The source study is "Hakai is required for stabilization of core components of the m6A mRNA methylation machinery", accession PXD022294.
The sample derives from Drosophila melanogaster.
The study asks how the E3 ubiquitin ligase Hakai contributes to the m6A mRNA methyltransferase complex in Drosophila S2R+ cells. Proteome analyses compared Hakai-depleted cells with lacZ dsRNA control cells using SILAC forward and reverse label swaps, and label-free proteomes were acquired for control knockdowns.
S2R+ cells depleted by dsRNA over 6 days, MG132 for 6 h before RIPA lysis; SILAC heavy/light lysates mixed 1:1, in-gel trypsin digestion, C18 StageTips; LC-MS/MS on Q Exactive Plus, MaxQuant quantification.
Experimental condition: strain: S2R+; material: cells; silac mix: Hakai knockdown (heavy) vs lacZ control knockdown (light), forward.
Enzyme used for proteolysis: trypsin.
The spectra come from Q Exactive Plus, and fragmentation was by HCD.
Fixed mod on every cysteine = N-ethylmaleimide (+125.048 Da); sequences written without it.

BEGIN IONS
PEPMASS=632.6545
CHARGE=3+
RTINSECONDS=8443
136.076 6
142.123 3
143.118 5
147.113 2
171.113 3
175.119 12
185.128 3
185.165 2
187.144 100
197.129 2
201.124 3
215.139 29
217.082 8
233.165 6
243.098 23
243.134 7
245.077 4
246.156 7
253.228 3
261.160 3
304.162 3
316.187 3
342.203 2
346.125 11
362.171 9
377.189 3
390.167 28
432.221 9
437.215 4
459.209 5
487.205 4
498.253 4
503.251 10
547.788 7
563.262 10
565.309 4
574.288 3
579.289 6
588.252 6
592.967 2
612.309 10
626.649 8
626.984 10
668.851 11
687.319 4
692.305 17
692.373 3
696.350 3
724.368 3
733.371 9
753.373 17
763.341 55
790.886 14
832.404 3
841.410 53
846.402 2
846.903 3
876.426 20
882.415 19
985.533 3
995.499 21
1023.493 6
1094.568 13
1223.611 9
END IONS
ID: TLTDELEVIEGMKFDR - secure, 99%
Formula: C82H134N20O29S
Calculated mass: 1894.9346 Da
Precursor error: +3.7 ppm
Organism: Drosophila melanogaster
Observed mass: 1894.942 Da
Order taken from the database: T1-L2, F14-D15
Labelled peaks:
175.119  y1
437.215  y3
565.309  y4
696.350  y5
753.373  y6
377.189  y6++
882.415  y7
995.499  y8
498.253  y8++
1094.568  y9
547.788  y9++
1223.611  y10
612.309  y10++
668.851  y11++
733.371  y12++
790.886  y13++
841.410  y14++
215.139  b2
316.187  b3
724.368  y12-H2O++
832.404  y14-H2O++
197.129  b2-H2O
187.144  a2
626.649  prec-H2O+++
626.984  prec-NH3+++
217.082  int. TD
243.134  int. EL
245.077  int. DE
342.203  int. LEV
346.125  int. TDE
459.209  int. LTDE
487.205  int. DELE